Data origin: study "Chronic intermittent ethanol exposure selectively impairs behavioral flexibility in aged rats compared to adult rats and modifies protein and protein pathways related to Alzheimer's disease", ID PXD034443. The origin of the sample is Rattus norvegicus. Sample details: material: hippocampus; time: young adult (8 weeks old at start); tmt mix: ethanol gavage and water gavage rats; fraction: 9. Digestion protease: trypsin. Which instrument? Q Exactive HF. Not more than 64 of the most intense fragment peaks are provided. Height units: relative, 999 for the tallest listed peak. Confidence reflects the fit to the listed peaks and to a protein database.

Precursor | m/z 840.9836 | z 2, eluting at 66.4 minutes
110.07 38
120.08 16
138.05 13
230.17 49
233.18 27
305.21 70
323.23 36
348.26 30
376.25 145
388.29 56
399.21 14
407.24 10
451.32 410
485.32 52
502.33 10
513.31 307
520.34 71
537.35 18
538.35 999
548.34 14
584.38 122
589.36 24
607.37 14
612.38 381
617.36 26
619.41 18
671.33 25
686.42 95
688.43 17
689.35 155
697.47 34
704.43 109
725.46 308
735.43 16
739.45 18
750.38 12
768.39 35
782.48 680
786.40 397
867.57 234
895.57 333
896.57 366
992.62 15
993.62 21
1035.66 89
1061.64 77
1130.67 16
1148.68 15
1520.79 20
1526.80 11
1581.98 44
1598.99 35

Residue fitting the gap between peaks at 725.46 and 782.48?
It works out to 57.02, which fits glycine (G) (residue mass 57.02).

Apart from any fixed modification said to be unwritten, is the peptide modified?
Yes. On the peptide: a TMTpro tag on the N-terminus, trioxidation on C8 and a TMTpro tag on K10.

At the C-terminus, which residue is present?
The residue is lysine (K).

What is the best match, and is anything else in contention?
(tmtpro)-AHVIGIPC(triox)SK(tmtpro)
Certainty: 90%

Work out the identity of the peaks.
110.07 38 imm. H
120.08 16 unknown
138.05 13 unknown
230.17 49 unknown
233.18 27 unknown
305.21 70 tag ion
323.23 36 unknown
348.26 30 a1
376.25 145 b1
388.29 56 unknown
399.21 14 unknown
407.24 10 internal-HVIG
451.32 410 y1
485.32 52 a2
502.33 10 unknown
513.31 307 b2
520.34 71 y2-18
537.35 18 unknown
538.35 999 y2
548.34 14 unknown
584.38 122 a3
589.36 24 unknown
607.37 14 unknown
612.38 381 b3
617.36 26 unknown
619.41 18 unknown
671.33 25 y3-18
686.42 95 unknown
688.43 17 unknown
689.35 155 y3
697.47 34 a4
704.43 109 unknown
725.46 308 b4
735.43 16 unknown
739.45 18 unknown
750.38 12 unknown
768.39 35 y4-18
782.48 680 b5
786.40 397 y4
867.57 234 a6
895.57 333 b6
896.57 366 b6 iso1
992.62 15 b7
993.62 21 unknown
1035.66 89 unknown
1061.64 77 unknown
1130.67 16 unknown
1148.68 15 unknown
1520.79 20 unknown
1526.80 11 unknown
1581.98 44 unknown
1598.99 35 unknown

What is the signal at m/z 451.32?
That peak, m/z 451.32, is y1: the last residue (K), charge 1+.

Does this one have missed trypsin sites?
None were missed.

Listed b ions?
b1, b2, b3, b4, b5, b6 and b7.

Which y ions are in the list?
y1, y2, y3 and y4.